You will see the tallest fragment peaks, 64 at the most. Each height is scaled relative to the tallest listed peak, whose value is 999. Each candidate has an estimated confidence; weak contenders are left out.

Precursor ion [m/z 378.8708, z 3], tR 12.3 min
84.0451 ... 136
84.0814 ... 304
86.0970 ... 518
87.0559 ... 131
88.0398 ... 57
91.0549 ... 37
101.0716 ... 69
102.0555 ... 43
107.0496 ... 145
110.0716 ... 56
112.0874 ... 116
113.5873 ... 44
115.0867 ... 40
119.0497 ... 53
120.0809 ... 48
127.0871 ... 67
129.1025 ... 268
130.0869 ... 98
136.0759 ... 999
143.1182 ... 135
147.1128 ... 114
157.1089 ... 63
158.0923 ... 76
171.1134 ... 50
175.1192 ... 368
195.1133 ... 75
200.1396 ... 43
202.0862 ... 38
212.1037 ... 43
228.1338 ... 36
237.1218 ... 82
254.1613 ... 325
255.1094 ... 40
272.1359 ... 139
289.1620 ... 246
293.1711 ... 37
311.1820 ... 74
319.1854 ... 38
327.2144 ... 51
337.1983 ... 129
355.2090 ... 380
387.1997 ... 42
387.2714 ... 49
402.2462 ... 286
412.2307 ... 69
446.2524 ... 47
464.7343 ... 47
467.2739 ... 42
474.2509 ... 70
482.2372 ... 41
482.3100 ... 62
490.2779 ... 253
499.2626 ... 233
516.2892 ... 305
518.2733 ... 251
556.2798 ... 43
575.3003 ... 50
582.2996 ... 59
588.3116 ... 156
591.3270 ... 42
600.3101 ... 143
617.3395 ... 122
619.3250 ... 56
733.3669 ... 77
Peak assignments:
175.1192,y1
289.1620,y2
402.2462,y3
516.2892,y4
617.3395,y5
254.1613,b2
355.2090,b3
518.2733,b4
619.3250,b5
733.3669,b6
157.1089,y1-H2O
158.0923,y1-NH3
272.1359,y2-NH3
499.2626,y4-NH3
600.3101,y5-NH3
337.1983,b3-H2O
327.2144,a3
490.2779,a4
591.3270,a5
200.1396,internal NL-CO
228.1338,internal NL
86.0970,immonium L/I
87.0559,immonium N
112.0874,immonium R-NH3
136.0759,immonium Y
Candidates: {"RPTYTNLNR": "99%"}
Formula: C48H79N17O15; Explained intensity: 64%; Bonds covered: 7 of 8; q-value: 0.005; Cleavage: one end was not made by the enzyme; Residues whose order the peaks leave open: R1-P2

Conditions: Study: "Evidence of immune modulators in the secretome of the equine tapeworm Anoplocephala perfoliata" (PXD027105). Recorded for this sample: organism: Anoplocephala perfoliata; material: excretory-secretory products (culture supernatant of adult worms); medium: supplemented DMEM; time: 5 h in vitro maintenance. The peptides result from digestion with trypsin. MS/MS acquired on Q Exactive HF.